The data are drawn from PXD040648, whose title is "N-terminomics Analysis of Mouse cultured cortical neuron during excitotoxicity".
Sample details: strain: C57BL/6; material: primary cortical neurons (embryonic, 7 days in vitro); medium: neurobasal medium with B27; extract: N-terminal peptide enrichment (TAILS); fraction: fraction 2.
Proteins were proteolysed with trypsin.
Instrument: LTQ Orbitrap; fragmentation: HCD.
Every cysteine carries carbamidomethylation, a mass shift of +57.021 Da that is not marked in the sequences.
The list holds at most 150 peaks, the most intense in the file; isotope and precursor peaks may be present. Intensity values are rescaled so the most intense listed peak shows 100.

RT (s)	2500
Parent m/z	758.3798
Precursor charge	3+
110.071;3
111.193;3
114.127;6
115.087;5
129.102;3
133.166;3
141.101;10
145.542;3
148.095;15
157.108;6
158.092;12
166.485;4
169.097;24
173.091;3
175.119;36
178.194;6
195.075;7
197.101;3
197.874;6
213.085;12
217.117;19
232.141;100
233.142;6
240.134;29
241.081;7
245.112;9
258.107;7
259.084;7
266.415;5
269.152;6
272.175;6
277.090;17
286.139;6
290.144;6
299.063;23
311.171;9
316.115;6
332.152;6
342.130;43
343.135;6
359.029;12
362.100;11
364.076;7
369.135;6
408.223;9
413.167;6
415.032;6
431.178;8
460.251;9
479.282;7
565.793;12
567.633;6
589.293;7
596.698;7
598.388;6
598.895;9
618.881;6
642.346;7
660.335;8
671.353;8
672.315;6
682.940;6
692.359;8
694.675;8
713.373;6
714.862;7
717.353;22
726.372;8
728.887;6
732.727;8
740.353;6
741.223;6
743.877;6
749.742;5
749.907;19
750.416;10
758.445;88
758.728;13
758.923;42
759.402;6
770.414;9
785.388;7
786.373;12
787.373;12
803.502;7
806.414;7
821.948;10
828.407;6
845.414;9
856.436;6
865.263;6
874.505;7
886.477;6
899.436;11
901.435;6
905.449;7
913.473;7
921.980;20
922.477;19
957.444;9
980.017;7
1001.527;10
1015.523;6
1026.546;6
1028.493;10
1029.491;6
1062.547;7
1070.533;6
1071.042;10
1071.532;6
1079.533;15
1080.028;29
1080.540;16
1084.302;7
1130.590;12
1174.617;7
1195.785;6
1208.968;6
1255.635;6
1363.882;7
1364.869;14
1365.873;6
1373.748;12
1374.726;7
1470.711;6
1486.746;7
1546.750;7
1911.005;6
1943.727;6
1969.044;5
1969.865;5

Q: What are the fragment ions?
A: 157.108 (y1-H2O) | 158.092 (y1-NH3) | 175.119 (y1) | 217.117 (a2) | 232.141 (y2) | 233.142 (y2 13C) | 245.112 (b2) | 258.107 (ADA internal) | 286.139 (IDG internal) | 316.115 (EAD internal) | 413.167 (b4-H2O) | 431.178 (b4) | 460.251 (y4) | 565.793 (y10^2) | 589.293 (y5) | 660.335 (y6) | 714.862 (b12^2) | 717.353 (y7) | 743.877 (y13^2) | 787.373 (b7) | 821.948 (y14^2) | 845.414 (y8) | 901.435 (b8) | 913.473 (y16-NH3^2) | 921.980 (y16^2) | 922.477 (y16^2 13C) | 1001.527 (y9) | 1070.533 (y19-H2O^2) | 1071.042 (y19-H2O^2 13C) | 1079.533 (y19^2) | 1080.028 (y19^2 13C) | 1130.590 (y10) | 1486.746 (y13)

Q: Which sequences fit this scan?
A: [Dimethyl]-SEADAEK[Dimethyl]NLEEK[Dimethyl]QGAEIDGR
Confidence in the match: probable

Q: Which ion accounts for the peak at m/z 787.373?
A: m/z 787.373 is labelled b7, which refers to the first 7 residues (SEADAEK), charge 1+.